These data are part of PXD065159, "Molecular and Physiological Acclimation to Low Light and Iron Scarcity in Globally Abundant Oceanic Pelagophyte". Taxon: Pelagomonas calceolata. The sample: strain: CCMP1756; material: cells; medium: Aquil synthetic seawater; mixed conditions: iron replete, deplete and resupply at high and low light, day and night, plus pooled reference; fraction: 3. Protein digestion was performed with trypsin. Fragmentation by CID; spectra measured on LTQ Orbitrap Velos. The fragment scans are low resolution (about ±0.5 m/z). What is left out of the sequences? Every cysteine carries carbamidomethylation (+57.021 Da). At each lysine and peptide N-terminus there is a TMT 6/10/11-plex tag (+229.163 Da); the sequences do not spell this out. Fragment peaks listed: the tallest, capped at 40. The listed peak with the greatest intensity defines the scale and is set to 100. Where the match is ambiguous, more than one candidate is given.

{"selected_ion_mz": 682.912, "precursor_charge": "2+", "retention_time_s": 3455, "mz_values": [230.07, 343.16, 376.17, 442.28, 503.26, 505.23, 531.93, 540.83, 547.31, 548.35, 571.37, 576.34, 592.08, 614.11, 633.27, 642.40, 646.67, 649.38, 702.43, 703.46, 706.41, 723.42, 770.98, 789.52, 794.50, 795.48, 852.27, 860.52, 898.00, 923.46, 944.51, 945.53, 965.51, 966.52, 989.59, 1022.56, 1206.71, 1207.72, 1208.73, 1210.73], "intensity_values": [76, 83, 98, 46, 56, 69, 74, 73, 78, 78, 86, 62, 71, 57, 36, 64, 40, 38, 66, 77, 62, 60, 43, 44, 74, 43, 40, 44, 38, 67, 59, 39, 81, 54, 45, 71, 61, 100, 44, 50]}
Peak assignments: 343.16 b1, 376.17 y1, 442.28 b2, 505.23 y2, 571.37 b3, 576.34 y3, 642.40 b4, 723.42 y4, 789.52 b5, 794.50 y5, 795.48 y5 iso1, 860.52 b6, 923.46 y6, 989.59 b7, 1022.56 y7
Interpretation: LVEAFAEK
P(correct): 99%
Runners-up: n/a
Chemical formula: C58[13C]8H107N11[15N]2O17; Theoretical neutral mass: 1363.8117 Da; Bonds covered: 7 of 7; Order taken from the database: none